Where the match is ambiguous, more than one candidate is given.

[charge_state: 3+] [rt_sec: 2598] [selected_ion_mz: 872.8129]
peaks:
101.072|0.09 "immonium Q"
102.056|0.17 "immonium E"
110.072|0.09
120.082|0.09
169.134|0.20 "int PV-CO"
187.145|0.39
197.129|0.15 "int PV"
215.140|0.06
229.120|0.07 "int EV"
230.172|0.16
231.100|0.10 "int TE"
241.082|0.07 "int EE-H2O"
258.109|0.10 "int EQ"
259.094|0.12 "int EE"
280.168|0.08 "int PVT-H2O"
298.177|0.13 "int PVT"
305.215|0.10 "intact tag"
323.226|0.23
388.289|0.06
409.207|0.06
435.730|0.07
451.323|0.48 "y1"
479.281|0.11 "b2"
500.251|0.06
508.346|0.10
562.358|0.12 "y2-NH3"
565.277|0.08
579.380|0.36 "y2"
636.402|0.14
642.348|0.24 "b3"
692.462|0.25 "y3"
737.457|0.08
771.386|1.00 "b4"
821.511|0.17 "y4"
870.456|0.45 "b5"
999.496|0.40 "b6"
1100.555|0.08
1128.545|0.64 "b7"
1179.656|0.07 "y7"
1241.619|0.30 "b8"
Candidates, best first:
  (tmtpro)-SSYEVEELPVTEQELQK(tmtpro)	good, 90%
Modifications: a TMTpro tag on the N-terminus and a TMTpro tag on K17
Elemental formula: C103[13C]14H188N22[15N]4O40
Calculated monoisotopic mass: 2615.3827 Da
Matched intensity: 77%
Backbone bonds with an ion: 12 of 16
Source protein: Vacuolar protein sorting 13D (Vps13d, B1ART2)
Organism: Mus musculus
Precursor neutral mass: 2615.417 Da
Residues the ladder does not order: S1-S2, P9-V10, T11-Q13

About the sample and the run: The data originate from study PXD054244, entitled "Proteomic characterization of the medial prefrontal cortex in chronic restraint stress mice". Origin (species): Mus musculus. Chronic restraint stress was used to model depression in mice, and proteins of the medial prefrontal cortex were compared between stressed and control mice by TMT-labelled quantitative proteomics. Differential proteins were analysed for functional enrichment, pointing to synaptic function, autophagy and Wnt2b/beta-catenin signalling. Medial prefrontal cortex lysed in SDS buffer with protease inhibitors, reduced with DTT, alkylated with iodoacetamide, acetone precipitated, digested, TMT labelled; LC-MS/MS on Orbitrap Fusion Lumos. Conditions of this sample: material: medial prefrontal cortex. Peptides were produced with trypsin as the protease. The measurements were made on Orbitrap Fusion Lumos.